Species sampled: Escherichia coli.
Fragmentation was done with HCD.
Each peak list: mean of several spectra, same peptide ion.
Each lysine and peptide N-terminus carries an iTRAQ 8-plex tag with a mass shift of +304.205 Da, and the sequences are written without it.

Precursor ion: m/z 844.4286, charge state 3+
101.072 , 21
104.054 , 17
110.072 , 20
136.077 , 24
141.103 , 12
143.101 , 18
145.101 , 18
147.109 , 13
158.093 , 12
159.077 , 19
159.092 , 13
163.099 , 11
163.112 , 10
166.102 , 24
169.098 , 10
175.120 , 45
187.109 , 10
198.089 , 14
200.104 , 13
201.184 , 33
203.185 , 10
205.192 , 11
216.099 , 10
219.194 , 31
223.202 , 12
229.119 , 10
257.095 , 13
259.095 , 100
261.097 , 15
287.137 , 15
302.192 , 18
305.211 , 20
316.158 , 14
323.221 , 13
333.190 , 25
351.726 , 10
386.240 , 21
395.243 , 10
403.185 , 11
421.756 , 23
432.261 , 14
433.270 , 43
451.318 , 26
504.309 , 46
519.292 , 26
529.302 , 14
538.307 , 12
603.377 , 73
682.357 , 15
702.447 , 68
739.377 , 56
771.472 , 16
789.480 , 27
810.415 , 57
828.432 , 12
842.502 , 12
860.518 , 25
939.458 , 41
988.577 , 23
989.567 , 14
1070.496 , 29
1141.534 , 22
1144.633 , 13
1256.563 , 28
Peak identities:
mz,ion
175.120,y1+ +R
333.190,y3+ +GT
432.261,y4+ +V
519.292,y5+ +S
682.357,y6+ +Y
739.377,y7+ +G
810.415,y8+ +A
939.458,y9+ +E
1070.496,y10+ +M
1141.534,y11+ +A
1256.563,y12+ +D
433.270,b1+ +Q
504.309,b2+ +A
603.377,b3+ +V
702.447,b4+ +V
789.480,b5+ +S
860.518,b6+ +A
988.577,b7+ +Q
158.093,y1-NH3+
771.472,b5-H2O+
842.502,b6-H2O+
1144.633,b9-H2O+
159.077,internal SA
169.098,internal VS-H2O
187.109,internal VS
198.089,internal QS-H2O
200.104,internal AQ
216.099,internal QS
229.119,internal LD
287.137,internal SAQ
403.185,internal SSLD
101.072,Imm-Q
104.054,Imm-M
136.077,Imm-Y
305.211,tag ion
989.567,b7+ isotope
Suggested sequence: QAVVSAQSSLDAMEAGYSVGTR
Probability: 0.99
Other contenders: none
Mods: only the fixed ones
Molecular formula: C99[13C]7H175N30[15N]O38S
Monoisotopic mass: 2530.2640 Da
Protein: Outer membrane protein TolC (tolC, P02930)
Residues: 368-389
Protein's organism: Escherichia coli
Residues whose order the peaks leave open: S8-L10, G20-T21